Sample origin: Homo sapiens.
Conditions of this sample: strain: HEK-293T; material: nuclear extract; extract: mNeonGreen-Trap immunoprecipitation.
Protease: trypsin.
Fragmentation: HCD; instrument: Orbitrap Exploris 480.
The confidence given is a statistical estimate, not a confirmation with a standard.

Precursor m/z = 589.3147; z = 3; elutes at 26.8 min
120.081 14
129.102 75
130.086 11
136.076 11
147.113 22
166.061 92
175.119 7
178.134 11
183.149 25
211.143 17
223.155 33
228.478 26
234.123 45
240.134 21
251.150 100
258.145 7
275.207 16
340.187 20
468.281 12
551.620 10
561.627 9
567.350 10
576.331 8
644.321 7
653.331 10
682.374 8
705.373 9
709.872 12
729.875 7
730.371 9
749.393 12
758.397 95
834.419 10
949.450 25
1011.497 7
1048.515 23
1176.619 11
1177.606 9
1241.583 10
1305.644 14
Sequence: IHPLEKVDEEATEKK 99%
PTMs: none
Elemental formula: C77H128N20O27
Mass error: -2.0 ppm
Matched intensity: 71%
Bonds covered: 12 of 14
Source protein: Tyrosine-protein kinase BAZ1B (BAZ1B, Q9UIG0)
Matched peaks:
120.081 14 ?
129.102 75 y(1)-18
130.086 11 y(1)-17
136.076 11 ?
147.113 22 y(1)
166.061 92 ?
175.119 7 ?
178.134 11 ?
183.149 25 int PL-28
211.143 17 int PL
223.155 33 a(2)
228.478 26 ?
234.123 45 ?
240.134 21 int EK-18
251.150 100 b(2)
258.145 7 int EK
275.207 16 y(2)
340.187 20 int PLE
468.281 12 int PLEK
551.620 10 y(14)(3+)
561.627 9 ?
567.350 10 int PLEKV
576.331 8 y(5)
644.321 7 y(11)-18(2+)
653.331 10 y(11)(2+)
682.374 8 int PLEKVD
705.373 9 y(6)
709.872 12 y(12)(2+)
729.875 7 ?
730.371 9 ?
749.393 12 y(13)-18(2+)
758.397 95 y(13)(2+)
834.419 10 y(7)
949.450 25 y(8)
1011.497 7 ?
1048.515 23 y(9)
1176.619 11 y(10)
1177.606 9 ?
1241.583 10 ?
1305.644 14 y(11)